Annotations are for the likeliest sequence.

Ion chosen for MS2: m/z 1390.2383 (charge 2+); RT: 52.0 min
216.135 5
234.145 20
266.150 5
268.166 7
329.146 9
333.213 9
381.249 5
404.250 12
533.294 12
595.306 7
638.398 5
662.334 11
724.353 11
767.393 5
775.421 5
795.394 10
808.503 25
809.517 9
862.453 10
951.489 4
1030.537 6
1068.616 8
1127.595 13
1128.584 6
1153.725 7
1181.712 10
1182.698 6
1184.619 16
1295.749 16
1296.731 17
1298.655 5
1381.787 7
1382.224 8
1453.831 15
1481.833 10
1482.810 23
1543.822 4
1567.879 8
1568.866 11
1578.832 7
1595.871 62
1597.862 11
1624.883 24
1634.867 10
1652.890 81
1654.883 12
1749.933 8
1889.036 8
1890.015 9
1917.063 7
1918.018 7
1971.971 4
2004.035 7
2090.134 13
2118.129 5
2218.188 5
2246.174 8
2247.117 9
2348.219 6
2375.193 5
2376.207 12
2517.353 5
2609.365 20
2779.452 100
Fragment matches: 234.145 [y2 +SK], 333.213 [y3 +V], 404.250 [y4 +A], 533.294 [y5 +E], 662.334 [y6 +E], 775.421 [y7 +L], 862.453 [y8 +S], 1030.537 [y10 +PA], 1127.595 [y11 +P], 1184.619 [y12 +G], 1298.655 [y13 +N], 1971.971 [y18], 2609.365 [y24], 268.166 [b2 +(+57.02)-IP], 381.249 [b3 +I], 808.503 [b7], 1068.616 [b9 +PY], 1181.712 [b10 +L], 1295.749 [b11 +N], 1481.833 [b12 +W], 1595.871 [b13 +N], 1652.890 [b14 +G], 1749.933 [b15 +P], 1918.018 [b17 +PA], 2118.129 [b19 +SL], 2376.207 [b21 +EE], 216.135 [y2-H2O], 1578.832 [b13-NH3], 1634.867 [b14-H2O], 1453.831 [a12], 1567.879 [a13], 266.150 [internal PPA], 595.306 [internal PPASLE], 638.398 [internal PIGTLR]
Putative peptide: (+57.02)-IPIGTLRPYLNWNGPPASLEEAVSK
Posterior probability: 80%
Competing matches: other - 20%
Neutral mass: 2778.462 Da

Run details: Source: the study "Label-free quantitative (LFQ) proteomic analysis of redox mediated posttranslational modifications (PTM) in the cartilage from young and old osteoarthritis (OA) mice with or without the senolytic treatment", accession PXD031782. The origin of the sample is Mus musculus. The sample: strain: C57BL/6; material: knee joint cartilage; health: osteoarthritis (anterior cruciate ligament transection). Protease used: trypsin. Measurements were performed with Q Exactive HF as the instrument.